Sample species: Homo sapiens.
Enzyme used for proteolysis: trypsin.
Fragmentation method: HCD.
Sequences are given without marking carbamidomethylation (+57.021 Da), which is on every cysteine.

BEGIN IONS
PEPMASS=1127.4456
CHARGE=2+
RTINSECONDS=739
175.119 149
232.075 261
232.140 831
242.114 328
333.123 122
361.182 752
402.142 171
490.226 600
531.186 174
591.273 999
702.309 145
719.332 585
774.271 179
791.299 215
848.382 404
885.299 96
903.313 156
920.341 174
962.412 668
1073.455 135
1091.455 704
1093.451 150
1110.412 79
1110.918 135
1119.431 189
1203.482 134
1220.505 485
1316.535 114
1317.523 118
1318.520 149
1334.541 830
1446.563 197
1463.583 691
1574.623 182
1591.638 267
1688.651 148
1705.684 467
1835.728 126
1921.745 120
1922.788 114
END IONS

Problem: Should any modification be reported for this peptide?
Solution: No, none to report.

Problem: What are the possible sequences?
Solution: ACTSENQENEENEQTEEGR, almost certain

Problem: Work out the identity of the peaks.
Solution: 175.119 y1+ | 232.075 b2+ | 232.140 y2+ | 333.123 b3+ | 361.182 y3+ | 402.142 b4-H2O+ | 490.226 y4+ | 531.186 b5-H2O+ | 591.273 y5+ | 702.309 y6-NH3+ | 719.332 y6+ | 774.271 b7-NH3+ | 791.299 b7+ | 848.382 y7+ | 903.313 b8-NH3+ | 920.341 b8+ | 962.412 y8+ | 1073.455 y9-H2O+ | 1091.455 y9+ | 1203.482 y10-NH3+ | 1220.505 y10+ | 1316.535 y11-H2O+ | 1317.523 y11-NH3+ | 1318.520 y11-NH3+ 13C | 1334.541 y11+ | 1446.563 y12-NH3+ | 1463.583 y12+ | 1574.623 y13-NH3+ | 1591.638 y13+ | 1688.651 y14-NH3+ | 1705.684 y14+ | 1921.745 y16+